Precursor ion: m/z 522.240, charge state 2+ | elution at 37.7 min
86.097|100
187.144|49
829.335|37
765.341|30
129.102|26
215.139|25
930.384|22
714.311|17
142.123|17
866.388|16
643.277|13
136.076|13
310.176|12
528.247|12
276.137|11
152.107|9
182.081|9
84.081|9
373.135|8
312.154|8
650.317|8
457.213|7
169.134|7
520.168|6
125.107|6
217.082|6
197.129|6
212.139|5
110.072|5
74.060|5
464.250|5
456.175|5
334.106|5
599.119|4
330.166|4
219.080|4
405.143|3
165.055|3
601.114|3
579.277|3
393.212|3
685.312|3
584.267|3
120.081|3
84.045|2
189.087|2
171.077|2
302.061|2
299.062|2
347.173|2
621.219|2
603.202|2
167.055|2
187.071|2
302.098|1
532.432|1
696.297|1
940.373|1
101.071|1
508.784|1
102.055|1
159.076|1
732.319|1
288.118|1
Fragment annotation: 182.08 -> y1+ +Y, 310.18 -> y2+ +K, 457.21 -> y3+ +M(ox), 528.25 -> y4+ +A, 643.28 -> y5+ +D, 714.31 -> y6+ +A, 829.34 -> y7+ +D, 930.38 -> y8+ +T, 215.14 -> b2+ +LT, 330.17 -> b3+ +D, 393.21 -> y3-CH4SO+, 464.25 -> y4-CH4SO+, 579.28 -> y5-CH4SO+, 650.32 -> y6-CH4SO+, 696.30 -> y6-H2O+, 765.34 -> y7-CH4SO+, 866.39 -> y8-CH4SO+, 197.13 -> b2-H2O+, 312.15 -> b3-H2O+, 187.14 -> a2+, 159.08 -> int. DA-CO, 187.07 -> int. DA, 189.09 -> int. TD-CO, 217.08 -> int. TD, 219.08 -> int. AM(ox), 276.14 -> int. M(ox)K, 288.12 -> int. TDA, 302.10 -> int. DAD, 334.11 -> int. DAM(ox), 347.17 -> int. AM(ox)K, 373.14 -> int. DADA, 405.14 -> int. ADAM(ox), 74.06 -> imm. T, 84.08 -> imm. K-NH3, 86.10 -> imm. L/I, 136.08 -> imm. Y
Leading candidate: LTDADAM(ox)KY (0.99)
Mods: oxidation on M7 | Intensity explained: 78% | Bond coverage: 8 of 8 | Protein match: ATP synthase F(1) complex subunit alpha, mitochondrial (ATP5F1A, P25705) | Observed mass: 1042.465 Da | Order not shown by the fragments: none

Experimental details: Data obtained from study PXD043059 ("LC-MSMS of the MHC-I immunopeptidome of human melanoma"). Sample: Homo sapiens. Recorded for this sample: extract: MHC class I immunoprecipitated peptides. The spectra come from peptides that were not subjected to protease digestion. Instrument: orbitrap.